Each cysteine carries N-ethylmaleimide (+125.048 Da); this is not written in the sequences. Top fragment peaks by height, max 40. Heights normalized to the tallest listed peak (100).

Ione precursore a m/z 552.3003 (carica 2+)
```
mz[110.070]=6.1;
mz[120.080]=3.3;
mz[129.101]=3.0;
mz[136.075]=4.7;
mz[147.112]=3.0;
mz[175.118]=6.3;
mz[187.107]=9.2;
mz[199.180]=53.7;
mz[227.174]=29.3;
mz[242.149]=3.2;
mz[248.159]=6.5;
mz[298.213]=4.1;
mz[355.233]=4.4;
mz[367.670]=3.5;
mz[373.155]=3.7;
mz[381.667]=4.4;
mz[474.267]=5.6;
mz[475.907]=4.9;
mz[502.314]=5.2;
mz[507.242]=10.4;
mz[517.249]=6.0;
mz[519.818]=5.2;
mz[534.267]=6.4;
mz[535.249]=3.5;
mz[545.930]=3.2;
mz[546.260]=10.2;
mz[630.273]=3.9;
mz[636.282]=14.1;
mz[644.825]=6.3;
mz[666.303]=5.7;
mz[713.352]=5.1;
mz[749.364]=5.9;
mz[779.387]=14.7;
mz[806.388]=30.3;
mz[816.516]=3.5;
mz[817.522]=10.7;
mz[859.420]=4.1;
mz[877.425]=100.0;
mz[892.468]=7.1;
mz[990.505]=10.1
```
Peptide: LLAGLESGDTK (confidence 99%)
Mods: none
Chemical formula: C47H82N12O18
Monoisotopic mass: 1102.5870 Da
Mass error: -0.9 ppm
Bonds covered: 8 of 10
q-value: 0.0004
Fragment annotation: 877.425: y9 | 199.180: a2 | 806.388: y8 | 227.174: b2 | 636.282: y6 | 507.242: y5 | 990.505: y10 | 248.159: y2 | 749.364: y7 | 355.233: b4 | 298.213: b3 | 859.420: y9-H2O | 242.149: int LAG | 129.101: y1-H2O | 147.112: y1

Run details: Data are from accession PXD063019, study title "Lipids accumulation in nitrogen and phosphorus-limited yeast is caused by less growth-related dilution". The study's record names Yarrowia lipolytica and Rhodotorula toruloides. Sample conditions: strain: IFO0880; material: cells; method: label-free data-dependent acquisition, Orbitrap Fusion Lumos. The proteins were cleaved with trypsin. How were the ions fragmented? By HCD.